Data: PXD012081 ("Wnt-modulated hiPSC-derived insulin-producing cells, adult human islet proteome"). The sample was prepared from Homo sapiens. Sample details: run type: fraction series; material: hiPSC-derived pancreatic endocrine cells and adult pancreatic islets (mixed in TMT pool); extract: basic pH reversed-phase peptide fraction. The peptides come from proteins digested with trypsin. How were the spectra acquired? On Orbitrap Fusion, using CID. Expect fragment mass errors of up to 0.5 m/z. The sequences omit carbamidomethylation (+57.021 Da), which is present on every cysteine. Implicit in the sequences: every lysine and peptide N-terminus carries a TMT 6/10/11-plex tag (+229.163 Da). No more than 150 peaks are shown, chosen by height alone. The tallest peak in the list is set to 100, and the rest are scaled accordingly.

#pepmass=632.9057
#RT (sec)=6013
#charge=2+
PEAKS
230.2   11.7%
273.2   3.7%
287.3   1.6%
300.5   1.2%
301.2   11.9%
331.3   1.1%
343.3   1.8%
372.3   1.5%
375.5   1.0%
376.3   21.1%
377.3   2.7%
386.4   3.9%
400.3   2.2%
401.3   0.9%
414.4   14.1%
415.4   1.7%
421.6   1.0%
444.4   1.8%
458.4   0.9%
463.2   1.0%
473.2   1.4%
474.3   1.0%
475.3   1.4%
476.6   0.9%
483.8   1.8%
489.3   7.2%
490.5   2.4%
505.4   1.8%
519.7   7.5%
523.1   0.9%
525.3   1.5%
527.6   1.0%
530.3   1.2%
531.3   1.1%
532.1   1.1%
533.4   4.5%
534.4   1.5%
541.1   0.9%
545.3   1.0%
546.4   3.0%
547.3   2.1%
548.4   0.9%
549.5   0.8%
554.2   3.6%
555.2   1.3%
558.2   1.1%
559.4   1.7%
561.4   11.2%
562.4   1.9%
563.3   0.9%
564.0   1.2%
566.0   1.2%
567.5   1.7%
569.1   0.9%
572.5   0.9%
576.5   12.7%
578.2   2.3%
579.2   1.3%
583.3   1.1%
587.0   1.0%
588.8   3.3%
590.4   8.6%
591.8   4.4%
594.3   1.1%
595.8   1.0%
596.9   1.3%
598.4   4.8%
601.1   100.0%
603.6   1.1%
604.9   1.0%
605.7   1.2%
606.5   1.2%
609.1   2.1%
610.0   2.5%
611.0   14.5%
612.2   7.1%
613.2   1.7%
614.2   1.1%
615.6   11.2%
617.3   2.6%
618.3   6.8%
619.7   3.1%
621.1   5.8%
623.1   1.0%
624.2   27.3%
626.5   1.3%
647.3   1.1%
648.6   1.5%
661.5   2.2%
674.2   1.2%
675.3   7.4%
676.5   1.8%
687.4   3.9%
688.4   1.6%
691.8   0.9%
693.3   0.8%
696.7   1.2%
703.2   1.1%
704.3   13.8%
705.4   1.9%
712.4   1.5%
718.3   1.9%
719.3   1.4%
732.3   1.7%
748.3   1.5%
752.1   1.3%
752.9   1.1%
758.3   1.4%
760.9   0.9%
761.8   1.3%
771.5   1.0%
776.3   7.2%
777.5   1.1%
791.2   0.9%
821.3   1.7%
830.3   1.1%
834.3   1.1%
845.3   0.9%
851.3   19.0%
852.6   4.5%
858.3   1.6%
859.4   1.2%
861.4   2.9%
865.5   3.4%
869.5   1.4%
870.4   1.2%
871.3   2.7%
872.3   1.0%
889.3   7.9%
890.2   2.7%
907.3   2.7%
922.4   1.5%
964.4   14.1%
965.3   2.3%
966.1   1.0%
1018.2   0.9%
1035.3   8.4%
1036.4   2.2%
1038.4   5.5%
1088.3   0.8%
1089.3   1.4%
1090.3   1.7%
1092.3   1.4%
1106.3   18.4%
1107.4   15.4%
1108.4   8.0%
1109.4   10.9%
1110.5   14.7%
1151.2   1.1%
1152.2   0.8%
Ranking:
1. ALFNTLK 99%
Modifications: only the fixed ones
Chemical formula: C54[13C]8H103N11[15N]2O14
Error: +0.9 ppm
Matched intensity: 28%
Cleavages seen: 6 of 6
Precursor neutral mass: 1263.797 Da
Residues the ladder does not order: none
Matched peaks:
y1: 376.3
y2: 489.3
y3: 590.4
y4: 704.3
y5: 851.3
y6: 964.4
b1: 301.2
b2: 414.4
b3: 561.4
b4: 675.3
b5: 776.3
b6: 889.3
y4-17: 687.4
a1: 273.2
a2: 386.4
a3: 533.4
a6: 861.4
y1 M+1: 377.3
b2 M+1: 415.4
b3 M+1: 562.4
y4-17 M+1: 688.4
y4 M+1: 705.4
b5 M+1: 777.5
b6 M+1: 890.2
y6 M+1: 965.3